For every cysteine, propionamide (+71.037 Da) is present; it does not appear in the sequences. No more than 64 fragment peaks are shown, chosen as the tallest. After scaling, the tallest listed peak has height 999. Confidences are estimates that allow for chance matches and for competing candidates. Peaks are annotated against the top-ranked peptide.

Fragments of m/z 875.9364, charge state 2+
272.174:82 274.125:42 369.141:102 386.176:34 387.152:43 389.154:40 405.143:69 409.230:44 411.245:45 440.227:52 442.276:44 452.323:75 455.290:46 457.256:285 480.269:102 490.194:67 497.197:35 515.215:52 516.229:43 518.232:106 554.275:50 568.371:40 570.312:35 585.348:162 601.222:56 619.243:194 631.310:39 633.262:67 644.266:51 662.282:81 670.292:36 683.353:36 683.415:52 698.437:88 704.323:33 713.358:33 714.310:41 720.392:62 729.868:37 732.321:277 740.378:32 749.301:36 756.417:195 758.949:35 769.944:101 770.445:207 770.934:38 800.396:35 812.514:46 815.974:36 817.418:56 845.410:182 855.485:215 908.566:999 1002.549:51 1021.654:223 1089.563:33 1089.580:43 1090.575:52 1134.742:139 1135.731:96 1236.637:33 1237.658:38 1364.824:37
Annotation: y2 272.17 | b4-H2O 369.14 | b4 387.15 | y3 409.23 | y4 480.27 | b5-H2O 497.20 | b5 515.22 | b6-H2O 644.27 | b6 662.28 | b7 749.30 | y6 756.42 | y7 855.49 | y8 1002.55 | y9 1089.58 | y9 isotope 1090.58 | y10 1236.64
Candidate: [Gln->pyro-Glu]-QSSTQFSFVYLAHPR (very strong)
Modifications: cyclisation to pyroglutamate on the N-terminus
Calculated monoisotopic mass: 1749.8475 Da
Matched intensity: 21%
Bond coverage: 9 of 14
Order not shown by the fragments: Q1-T4, Y10-L11, P14-R15

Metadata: This one is from Homo sapiens. The proteins had been digested by trypsin. Instrument for these spectra: timsTOF Pro.